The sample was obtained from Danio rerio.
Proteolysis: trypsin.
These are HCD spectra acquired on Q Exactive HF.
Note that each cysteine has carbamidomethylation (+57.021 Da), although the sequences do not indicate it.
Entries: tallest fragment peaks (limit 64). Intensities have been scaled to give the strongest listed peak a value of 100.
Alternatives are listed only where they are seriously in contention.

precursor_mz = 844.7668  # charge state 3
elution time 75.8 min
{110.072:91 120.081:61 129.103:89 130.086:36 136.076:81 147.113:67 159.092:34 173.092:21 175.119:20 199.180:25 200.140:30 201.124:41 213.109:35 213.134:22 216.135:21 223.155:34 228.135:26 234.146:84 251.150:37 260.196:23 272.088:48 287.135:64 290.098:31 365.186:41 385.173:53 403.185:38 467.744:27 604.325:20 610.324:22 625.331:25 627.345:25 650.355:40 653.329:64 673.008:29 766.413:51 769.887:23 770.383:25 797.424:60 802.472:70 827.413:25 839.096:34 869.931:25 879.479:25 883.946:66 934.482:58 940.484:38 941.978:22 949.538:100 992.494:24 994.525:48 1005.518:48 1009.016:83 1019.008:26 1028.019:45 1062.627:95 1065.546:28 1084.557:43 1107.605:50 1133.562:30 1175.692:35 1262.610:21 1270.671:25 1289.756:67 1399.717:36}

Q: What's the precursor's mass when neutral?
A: 2531.279 Da, from (m/z − 1.00728) × 3.

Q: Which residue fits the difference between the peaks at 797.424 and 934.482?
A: A difference of 137.058 is observed; it matches histidine (H), residue mass 137.059.

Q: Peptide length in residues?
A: Residue count: 22.

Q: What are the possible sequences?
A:
1) DSSLLHILDLYEQAHFTALMSK (confidence 99%)

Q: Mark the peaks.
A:
m/z 110.072: imm. H
m/z 120.081: imm. F
m/z 129.103: y1-H2O
m/z 130.086: y1-NH3
m/z 136.076: imm. Y
m/z 147.113: y1
m/z 201.124: internal SL
m/z 216.135: y2-H2O
m/z 223.155: internal LH-CO
m/z 234.146: y2
m/z 251.150: internal LH
m/z 272.088: b3-H2O
m/z 290.098: b3
m/z 365.186: y3
m/z 385.173: b4-H2O
m/z 403.185: b4
m/z 467.744: y8^2
m/z 625.331: a6
m/z 650.355: y6
m/z 653.329: b6
m/z 766.413: b7
m/z 769.887: y13^2
m/z 770.383: y13^2 M+1
m/z 797.424: y7
m/z 827.413: y14^2
m/z 839.096: p-NH3^3
m/z 883.946: y15^2
m/z 934.482: y8
m/z 940.484: y16^2
m/z 941.978: b16^2
m/z 992.494: b17^2
m/z 994.525: b9
m/z 1005.518: y9
m/z 1009.016: y17^2
m/z 1019.008: b18-H2O^2
m/z 1028.019: b18^2
m/z 1065.546: y18^2
m/z 1084.557: b19^2
m/z 1107.605: b10
m/z 1133.562: y10
m/z 1262.610: y11
m/z 1270.671: b11
m/z 1399.717: b12
Probable co-eluting peptide: TANINLLFGEGSVILK, charge 2, m/z 844.98; its peaks: b2 173.092, y2 260.196, b3 287.135, b6 627.345, y8 802.472, y9 949.538, y10 1062.627, y12 1289.756